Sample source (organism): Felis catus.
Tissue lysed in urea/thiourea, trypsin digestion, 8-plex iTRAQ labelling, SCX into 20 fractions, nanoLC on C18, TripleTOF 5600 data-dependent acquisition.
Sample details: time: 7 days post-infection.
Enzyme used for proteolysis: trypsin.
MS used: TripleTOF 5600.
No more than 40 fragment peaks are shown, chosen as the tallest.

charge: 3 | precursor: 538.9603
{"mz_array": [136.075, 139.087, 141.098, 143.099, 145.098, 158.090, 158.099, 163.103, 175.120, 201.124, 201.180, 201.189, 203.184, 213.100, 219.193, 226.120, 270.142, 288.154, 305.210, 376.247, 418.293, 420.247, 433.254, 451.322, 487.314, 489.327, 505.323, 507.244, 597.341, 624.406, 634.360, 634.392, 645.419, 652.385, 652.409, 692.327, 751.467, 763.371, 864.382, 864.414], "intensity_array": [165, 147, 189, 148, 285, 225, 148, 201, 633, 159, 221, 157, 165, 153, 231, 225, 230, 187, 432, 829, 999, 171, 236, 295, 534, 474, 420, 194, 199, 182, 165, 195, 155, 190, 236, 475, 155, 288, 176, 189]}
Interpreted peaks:
mz,ion
418.293,b1+
175.120,y1+
487.314,b2-H2O+
692.327,y7+
305.210,intact tag
505.323,b2+
763.371,y8+
652.409,b3+
158.090,y1-NH3+
634.392,b3-H2O+
507.244,y5+
864.414,y9+
624.406,a3+
201.124,internal VT
751.467,b4+
Sequences that fit:
* [iTRAQ8plex]-LSFVTAGQSSGTR (confidence 99%)
Elemental formula: C62[13C]7H115N20[15N]O23 | Calculated monoisotopic mass: 1613.8680 Da | Precursor error: -5.5 ppm | Share of listed intensity explained: 48% | Cleavages seen: 8 of 12 | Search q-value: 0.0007 | Organism: Felis catus | Neutral mass: 1613.859 Da | Order taken from the database: G7-Q8, S9-T12